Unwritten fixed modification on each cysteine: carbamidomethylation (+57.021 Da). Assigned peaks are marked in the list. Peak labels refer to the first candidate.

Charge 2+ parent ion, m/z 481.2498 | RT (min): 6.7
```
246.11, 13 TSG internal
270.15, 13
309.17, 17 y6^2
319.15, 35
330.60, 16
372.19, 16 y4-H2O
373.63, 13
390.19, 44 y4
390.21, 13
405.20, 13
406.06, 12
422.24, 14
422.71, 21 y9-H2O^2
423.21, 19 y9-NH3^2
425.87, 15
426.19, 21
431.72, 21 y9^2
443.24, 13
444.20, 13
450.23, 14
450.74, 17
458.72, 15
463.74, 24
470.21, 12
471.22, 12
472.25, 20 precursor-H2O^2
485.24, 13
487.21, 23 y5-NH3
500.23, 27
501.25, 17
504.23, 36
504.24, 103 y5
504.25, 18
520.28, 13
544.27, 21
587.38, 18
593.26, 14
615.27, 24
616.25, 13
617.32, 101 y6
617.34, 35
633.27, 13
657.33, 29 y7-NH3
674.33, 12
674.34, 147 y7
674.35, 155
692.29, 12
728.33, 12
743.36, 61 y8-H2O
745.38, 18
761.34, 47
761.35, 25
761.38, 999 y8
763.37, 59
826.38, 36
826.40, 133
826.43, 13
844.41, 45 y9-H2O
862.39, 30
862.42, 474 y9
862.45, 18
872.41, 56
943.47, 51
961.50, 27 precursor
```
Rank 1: VTSGLNAGDK (prob. 0.99)
Modified residues: none
Error: -2.7 ppm
Backbone bonds with an ion: 6 of 9
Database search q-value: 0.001
From protein: Efflux RND transporter periplasmic adaptor subunit (CA606_11515, A0A290MLH1)
Protein's organism: Caulobacter vibrioides
Neutral mass: 960.485 Da
Termini: one end was not made by the enzyme

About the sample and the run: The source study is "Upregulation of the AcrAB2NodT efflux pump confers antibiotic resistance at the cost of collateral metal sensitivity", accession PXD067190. Taxon: Caulobacter vibrioides. Sample details: material: whole cells (total protein fraction). Digested with trypsin. Mass spectrometer used: timsTOF Pro.